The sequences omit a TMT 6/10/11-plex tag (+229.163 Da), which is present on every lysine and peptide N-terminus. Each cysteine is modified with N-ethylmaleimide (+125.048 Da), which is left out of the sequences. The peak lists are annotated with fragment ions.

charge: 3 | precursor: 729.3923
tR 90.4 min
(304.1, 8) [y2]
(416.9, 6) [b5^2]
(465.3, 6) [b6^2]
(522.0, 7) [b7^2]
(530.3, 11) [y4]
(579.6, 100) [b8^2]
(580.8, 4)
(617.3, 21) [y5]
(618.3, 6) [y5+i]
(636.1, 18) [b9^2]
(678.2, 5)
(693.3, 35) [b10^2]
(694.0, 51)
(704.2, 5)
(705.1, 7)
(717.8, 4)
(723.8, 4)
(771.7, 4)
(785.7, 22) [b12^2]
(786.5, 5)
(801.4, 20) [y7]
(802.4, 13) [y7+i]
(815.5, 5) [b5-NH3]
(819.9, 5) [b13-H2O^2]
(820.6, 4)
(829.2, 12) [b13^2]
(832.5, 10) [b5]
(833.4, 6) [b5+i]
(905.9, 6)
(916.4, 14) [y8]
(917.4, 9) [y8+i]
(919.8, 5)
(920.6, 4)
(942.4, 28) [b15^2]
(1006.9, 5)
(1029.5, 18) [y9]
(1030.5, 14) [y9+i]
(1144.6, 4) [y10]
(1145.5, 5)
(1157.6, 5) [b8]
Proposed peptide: RMLAMPLDLDALSPEER - secure
PTMs: only the fixed ones | Elemental formula: C91[13C]4H161N24[15N]O29S2 | Theoretical neutral mass: 2185.1438 Da | Matched intensity: 78% | Bonds covered: 9 of 16 | Protein match: Large ribosomal subunit protein mL55 (Mrpl55, Q9CZ83) | Protein's organism: Mus musculus | Measured neutral mass: 2185.155 Da | Residues the ladder does not order: R1-M5, A11-L12, P14-E15, E16-R17

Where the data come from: This one is from Mus musculus. The digestion used trypsin. Fragmentation by CID; spectra measured on LTQ Orbitrap Velos. Low-resolution MS/MS; allow 0.5 m/z on fragment masses.